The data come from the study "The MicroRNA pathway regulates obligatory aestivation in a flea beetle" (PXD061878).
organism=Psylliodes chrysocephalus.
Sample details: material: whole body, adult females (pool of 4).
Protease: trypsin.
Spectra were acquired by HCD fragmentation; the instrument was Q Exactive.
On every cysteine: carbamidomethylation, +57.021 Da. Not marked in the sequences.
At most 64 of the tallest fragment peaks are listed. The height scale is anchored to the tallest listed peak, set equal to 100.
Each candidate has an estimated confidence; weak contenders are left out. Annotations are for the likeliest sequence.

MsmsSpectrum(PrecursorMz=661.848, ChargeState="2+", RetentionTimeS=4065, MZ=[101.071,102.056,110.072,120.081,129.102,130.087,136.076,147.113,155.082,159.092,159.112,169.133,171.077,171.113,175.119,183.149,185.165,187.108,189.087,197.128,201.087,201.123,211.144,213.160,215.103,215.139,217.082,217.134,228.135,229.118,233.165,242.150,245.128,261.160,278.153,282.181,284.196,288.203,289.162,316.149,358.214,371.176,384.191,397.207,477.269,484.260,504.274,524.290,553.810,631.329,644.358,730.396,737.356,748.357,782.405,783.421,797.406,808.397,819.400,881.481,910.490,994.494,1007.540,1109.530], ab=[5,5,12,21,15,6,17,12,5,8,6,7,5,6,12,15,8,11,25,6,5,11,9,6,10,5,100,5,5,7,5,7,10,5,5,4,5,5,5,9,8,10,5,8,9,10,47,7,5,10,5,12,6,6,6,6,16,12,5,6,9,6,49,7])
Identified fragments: y1 +K 147.11 | y2 +M 278.15 | y4 +FV 524.29 | y6 +CL 797.41 | y7 +L 910.49 | y8 +P 1007.54 | y8²⁺ 504.27 | y9²⁺ +V 553.81 | b2 +SE 217.08 | b3 +V 316.15 | y1-H2O 129.10 | y1-NH3 130.09 | a2 189.09 | internal VP-CO 169.13 | internal PL-CO 183.15 | internal VP 197.13 | internal EV-CO 201.12 | internal PL 211.14 | internal EV 229.12 | internal LF-CO 233.17 | internal LF 261.16 | internal PLC 371.18 | internal PLCL 484.26 | internal PLCLF 631.33 | internal PLCLFV 730.40 | imm(E) 102.06 | imm(F) 120.08
Putative IDs:
1) SEVPLCLFVMK: almost certain
Elemental formula: C60H99N13O16S2 | Calculated monoisotopic mass: 1321.6774 Da | Backbone bonds with an ion: 7 of 10 | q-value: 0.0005 | From protein: Acyl-CoA synthetase short-chain family member 3, mitochondrial (PSYICH_LOCUS15349, A0A9P0DCD3) | Taxon: Psylliodes chrysocephalus | Neutral mass: 1321.681 Da | Order taken from the database: S1-E2, C6-L7, F8-V9